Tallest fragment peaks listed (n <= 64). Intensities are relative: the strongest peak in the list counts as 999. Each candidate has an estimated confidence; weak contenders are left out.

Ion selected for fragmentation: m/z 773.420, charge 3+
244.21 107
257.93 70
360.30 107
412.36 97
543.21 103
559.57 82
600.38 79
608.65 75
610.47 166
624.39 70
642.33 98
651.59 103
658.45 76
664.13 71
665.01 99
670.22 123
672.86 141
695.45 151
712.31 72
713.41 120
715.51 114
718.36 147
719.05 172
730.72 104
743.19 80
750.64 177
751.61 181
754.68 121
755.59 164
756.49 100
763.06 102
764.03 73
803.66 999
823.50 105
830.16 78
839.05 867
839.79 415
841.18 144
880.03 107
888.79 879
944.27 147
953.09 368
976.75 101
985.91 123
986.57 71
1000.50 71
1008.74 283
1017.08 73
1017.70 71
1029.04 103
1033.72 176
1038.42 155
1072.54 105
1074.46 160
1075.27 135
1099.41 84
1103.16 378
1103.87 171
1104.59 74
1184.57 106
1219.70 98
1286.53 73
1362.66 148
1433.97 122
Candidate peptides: {"IGDQEVAGLTDGEPLPNRLVPK": "very high, 99%"}
Mods: none; Calculated monoisotopic mass: 2317.2278 Da; Share of listed intensity explained: 54%; Cleavages seen: 12 of 21; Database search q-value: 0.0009; Order not shown by the fragments: G8-L9, T10-D11, G12-E13, P14-L15, P16-V20, P21-K22
Fragment matches: y2 244.21, y7++ 412.36, b5 543.21, y11++ 610.47, b6-H2O 624.39, b6 642.33, b7-H2O 695.45, b7 713.41, y13++ 718.36, y15++ 803.66, y7 823.50, y16-H2O++ 830.16, y16++ 839.05, y17++ 888.79, y18-H2O++ 944.27, y18++ 953.09, y19++ 1017.08, b20-H2O++ 1029.04, y9 1033.72, b20++ 1038.42, y20++ 1074.46, b11 1099.41, y21++ 1103.16, y11 1219.70

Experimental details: The sample: organism: Thraustochytrium sp; strain: ATCC 26185; material: cells; treatment: NaCl 0 g/L. For digestion, trypsin was used. Fragmented using CID. Fragments were measured at unit resolution, so match them within 0.5 m/z.